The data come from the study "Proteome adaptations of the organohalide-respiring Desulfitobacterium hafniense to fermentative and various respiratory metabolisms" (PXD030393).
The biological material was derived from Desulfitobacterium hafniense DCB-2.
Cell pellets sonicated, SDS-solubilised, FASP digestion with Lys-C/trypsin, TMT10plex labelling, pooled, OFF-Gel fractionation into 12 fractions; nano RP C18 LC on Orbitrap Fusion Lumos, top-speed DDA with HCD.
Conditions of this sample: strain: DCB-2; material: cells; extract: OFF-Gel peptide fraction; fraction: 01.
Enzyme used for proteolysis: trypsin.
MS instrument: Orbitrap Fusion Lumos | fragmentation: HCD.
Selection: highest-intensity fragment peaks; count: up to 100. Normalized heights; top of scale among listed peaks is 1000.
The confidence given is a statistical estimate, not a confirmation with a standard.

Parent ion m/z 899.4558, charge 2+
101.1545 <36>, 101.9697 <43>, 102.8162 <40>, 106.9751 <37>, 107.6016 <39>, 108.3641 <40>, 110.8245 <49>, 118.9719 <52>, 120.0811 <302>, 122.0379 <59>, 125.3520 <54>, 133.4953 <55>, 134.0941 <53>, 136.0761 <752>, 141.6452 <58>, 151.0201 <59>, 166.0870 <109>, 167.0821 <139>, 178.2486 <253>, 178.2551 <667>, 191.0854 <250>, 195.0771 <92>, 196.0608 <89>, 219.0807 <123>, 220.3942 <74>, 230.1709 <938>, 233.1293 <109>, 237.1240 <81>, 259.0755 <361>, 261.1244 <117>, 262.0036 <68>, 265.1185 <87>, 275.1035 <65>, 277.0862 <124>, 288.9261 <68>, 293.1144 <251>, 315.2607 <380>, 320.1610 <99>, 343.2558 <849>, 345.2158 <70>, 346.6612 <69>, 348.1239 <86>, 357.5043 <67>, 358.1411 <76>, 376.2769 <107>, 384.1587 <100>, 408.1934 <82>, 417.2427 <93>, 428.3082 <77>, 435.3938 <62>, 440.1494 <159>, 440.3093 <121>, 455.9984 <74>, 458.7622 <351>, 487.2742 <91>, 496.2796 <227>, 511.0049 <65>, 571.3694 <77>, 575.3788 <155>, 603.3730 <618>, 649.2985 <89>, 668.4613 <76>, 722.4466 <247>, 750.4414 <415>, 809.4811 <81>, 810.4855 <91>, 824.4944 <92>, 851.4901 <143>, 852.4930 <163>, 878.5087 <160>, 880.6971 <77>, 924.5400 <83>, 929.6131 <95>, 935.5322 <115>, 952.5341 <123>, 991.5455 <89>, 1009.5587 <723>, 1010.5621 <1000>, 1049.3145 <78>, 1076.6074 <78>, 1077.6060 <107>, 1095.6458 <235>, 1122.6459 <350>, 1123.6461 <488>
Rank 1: (tmt)-LPYFTTGLYEM(ox)AF
How sure: very high
Alternatives: -
Mass error: +4.0 ppm
Share of listed intensity explained: 49%
Bond coverage: 11 of 12
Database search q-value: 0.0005
Source protein: Arylsulfotransferase (Dhaf_3734, B8FRJ0)
Residues: 191-203
Taxon: Desulfitobacterium hafniense
Precursor neutral mass: 1796.897 Da
Peak annotations: 120.0811 F immonium, 136.0761 Y immonium, 166.0870 y1, 230.1709 whole tag, 237.1240 y2, 315.2607 a1, 320.1610 y3-CH4SO, 343.2558 b1, 348.1239 int(EM(ox)A), 384.1587 y3, 408.1934 int(PYF), 440.1494 int(YEM(ox)), 440.3093 b2, 575.3788 a3, 603.3730 b3, 722.4466 a4, 750.4414 b4, 851.4901 b5, 924.5400 a6, 952.5341 b6, 991.5455 b7-H2O, 1009.5587 b7, 1122.6459 b8, 1123.6461 b8 iso1